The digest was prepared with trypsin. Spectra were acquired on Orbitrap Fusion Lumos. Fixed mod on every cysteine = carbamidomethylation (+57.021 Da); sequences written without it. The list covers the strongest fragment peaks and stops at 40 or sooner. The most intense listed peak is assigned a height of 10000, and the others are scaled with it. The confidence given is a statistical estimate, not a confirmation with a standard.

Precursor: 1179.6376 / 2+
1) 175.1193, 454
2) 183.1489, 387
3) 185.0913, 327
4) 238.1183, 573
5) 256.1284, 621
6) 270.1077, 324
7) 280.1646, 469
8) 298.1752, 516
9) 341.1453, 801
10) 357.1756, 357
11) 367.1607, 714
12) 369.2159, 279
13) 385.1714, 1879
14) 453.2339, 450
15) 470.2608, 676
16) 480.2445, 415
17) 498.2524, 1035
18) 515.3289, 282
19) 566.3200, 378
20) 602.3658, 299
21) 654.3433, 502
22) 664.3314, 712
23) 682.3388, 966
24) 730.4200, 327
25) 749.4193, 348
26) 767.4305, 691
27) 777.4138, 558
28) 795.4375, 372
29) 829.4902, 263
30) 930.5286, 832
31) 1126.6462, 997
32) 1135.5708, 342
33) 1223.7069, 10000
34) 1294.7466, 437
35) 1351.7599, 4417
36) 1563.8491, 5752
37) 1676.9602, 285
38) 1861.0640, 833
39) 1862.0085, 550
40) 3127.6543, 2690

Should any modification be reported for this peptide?
No, none to report.

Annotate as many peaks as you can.
175.1193: y1 +R, 602.3658: y6, 730.4200: y7 +Q, 829.4902: y8 +V, 930.5286: y9 +T, 1126.6462: y11 +PV, 1223.7069: y12 +P, 1294.7466: y13 +A, 1351.7599: y14 +G, 1563.8491: y16 +PD, 1676.9602: y17 +L, 369.2159: b4, 498.2524: b5 +E, 682.3388: b7 +PS, 795.4375: b8 +L, 1135.5708: b12, 480.2445: b5-H2O, 664.3314: b7-H2O, 777.4138: b8-H2O, 183.1489: a2, 470.2608: a5, 654.3433: a7, 767.4305: a8, 185.0913: int. PS, 238.1183: int. PGT-H2O, 256.1284: int. PGT, 270.1077: int. PDG, 280.1646: int. PSL-H2O, 298.1752: int. PSL, 341.1453: int. PDGA, 385.1714: int. PGTE

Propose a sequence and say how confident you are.
  LPGTEPSLPDGAPPVTVQAATLAR [secure, 99%]

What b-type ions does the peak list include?
b4, b5, b7, b8 and b12.